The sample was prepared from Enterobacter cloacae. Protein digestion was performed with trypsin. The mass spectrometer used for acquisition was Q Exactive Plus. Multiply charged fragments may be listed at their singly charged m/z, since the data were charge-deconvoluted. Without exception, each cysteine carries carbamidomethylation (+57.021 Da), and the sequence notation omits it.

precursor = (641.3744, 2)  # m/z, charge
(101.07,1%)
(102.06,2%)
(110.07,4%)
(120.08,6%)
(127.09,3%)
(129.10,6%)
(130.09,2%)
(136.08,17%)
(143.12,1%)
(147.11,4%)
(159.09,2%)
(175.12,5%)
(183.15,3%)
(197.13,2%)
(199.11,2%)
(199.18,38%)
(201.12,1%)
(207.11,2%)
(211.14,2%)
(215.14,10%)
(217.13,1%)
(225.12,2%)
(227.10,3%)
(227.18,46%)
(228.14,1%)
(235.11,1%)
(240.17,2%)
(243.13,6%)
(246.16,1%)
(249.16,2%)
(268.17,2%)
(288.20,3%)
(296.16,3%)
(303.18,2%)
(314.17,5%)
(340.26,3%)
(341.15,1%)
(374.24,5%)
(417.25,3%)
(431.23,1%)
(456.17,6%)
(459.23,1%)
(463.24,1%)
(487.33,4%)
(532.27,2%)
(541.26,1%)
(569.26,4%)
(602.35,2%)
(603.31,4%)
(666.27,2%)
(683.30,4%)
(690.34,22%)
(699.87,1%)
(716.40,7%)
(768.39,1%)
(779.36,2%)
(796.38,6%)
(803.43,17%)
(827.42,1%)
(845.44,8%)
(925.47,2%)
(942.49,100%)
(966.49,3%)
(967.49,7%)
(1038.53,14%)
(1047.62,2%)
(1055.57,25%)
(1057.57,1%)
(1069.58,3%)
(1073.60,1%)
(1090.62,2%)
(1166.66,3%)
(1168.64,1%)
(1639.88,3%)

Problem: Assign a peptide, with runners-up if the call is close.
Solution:
1. IILPENDINLK (99%)

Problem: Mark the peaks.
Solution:
147.11,y1
374.24,y3
487.33,y4
602.35,y5
716.40,y6
845.44,y7
942.49,y8
1055.57,y9
227.18,b2
340.26,b3
129.10,y1-H2O
130.09,y1-NH3
827.42,y7-H2O
925.47,y8-NH3
463.24,y8-NH3++
199.18,a2
183.15,internal-LP-CO
199.11,internal-PE-CO
211.14,internal-LP
227.10,internal-PE
228.14,internal-IN
341.15,internal-PEN
456.17,internal-PEND
569.26,internal-PENDI
683.30,internal-PENDIN
102.06,immonium E

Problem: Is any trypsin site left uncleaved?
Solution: None present.

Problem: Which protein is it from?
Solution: UDP-N-acetylmuramate--L-alanyl-gamma-D-glutamyl-meso-2,6-diaminoheptandioate ligase (mpl, A0AB37VIE5), residues 217 to 227 (not unique: other genes encoding it, 1).